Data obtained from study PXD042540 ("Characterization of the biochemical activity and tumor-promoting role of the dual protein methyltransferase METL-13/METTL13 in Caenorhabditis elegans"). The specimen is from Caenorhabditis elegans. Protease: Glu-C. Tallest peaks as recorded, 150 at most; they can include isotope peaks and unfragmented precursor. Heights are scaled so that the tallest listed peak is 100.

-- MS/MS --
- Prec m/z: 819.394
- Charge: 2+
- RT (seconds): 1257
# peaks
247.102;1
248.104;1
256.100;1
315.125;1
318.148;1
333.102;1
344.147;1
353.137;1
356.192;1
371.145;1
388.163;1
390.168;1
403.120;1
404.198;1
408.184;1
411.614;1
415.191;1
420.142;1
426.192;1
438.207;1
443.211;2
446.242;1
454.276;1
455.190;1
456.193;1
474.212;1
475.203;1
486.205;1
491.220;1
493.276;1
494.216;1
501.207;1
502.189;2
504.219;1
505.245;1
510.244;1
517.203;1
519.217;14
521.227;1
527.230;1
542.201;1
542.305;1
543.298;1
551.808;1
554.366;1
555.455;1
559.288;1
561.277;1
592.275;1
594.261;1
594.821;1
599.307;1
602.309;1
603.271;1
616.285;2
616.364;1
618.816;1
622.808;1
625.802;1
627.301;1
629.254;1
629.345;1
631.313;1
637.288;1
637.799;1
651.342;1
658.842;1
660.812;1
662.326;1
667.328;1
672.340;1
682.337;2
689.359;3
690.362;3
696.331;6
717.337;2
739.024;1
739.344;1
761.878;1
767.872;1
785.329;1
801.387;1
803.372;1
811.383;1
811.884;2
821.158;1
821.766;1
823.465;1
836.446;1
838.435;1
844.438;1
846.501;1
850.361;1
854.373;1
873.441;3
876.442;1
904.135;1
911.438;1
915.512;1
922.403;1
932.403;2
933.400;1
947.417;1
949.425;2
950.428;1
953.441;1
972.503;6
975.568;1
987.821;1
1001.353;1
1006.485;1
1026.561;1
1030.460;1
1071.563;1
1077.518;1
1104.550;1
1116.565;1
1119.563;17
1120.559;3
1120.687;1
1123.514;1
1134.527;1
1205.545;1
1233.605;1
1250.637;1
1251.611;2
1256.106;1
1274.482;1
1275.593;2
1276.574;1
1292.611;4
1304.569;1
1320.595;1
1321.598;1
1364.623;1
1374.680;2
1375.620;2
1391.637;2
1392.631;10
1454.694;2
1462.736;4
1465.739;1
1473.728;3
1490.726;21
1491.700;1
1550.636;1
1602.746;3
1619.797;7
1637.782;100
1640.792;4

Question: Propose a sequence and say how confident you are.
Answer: VSSNMPWFKGWAVE (0.99)

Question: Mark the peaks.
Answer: 561.277 y5, 689.359 y6, 836.446 y7, 1119.563 y9, 625.802 y10++, 1364.623 y11, 519.217 b5, 616.285 b6, 949.425 b8, 1077.518 b9, 1134.527 b10, 1320.595 b11, 660.812 b11++, 1391.637 b12, 696.331 b12++, 1490.726 b13, 672.340 y6-NH3, 717.337 y12-H2O++, 501.207 b5-H2O, 502.189 b5-NH3, 785.329 b7-NH3, 932.403 b8-NH3, 1462.736 a13, 1637.782 prec, 690.362 y6 isotope, 933.400 b8-NH3 isotope, 950.428 b8 isotope, 1120.559 y9 isotope, 1321.598 b11 isotope